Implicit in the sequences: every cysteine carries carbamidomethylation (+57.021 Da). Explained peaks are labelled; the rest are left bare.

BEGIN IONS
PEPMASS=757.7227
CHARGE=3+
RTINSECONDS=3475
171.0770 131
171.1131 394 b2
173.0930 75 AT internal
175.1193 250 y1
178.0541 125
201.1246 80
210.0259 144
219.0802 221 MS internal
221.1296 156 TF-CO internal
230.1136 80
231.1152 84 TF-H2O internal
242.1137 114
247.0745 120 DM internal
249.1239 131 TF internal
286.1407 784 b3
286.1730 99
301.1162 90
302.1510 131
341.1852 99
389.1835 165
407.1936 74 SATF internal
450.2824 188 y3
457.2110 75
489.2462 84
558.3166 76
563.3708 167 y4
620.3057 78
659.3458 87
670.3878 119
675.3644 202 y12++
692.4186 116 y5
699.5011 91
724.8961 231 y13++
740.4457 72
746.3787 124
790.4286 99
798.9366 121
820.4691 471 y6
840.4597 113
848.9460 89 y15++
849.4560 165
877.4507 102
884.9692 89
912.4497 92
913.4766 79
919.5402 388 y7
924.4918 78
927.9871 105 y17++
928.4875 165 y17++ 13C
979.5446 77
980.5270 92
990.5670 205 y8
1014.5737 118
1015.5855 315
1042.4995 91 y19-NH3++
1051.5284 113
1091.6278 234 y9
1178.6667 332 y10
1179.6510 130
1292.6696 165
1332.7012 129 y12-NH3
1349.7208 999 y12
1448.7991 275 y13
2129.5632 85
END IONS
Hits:
#1 GLDMSATFVGNSTAVQEIFKR (confident, 99%)
Elemental formula: C99H159N27O32S; Calculated mass: 2270.1365 Da; Mass error: +4.3 ppm; Intensity explained: 62%; Bonds covered: 15 of 20; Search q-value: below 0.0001; Residues the ladder does not order: G1-L2, S5-A6, T7-F8, G10-N11, F19-K20

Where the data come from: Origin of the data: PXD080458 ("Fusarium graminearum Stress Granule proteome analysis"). Sampled organism(s): Fusarium graminearum. Experimental condition: extract: stress granule-enriched fraction. Protease: trypsin. Recorded on Q Exactive.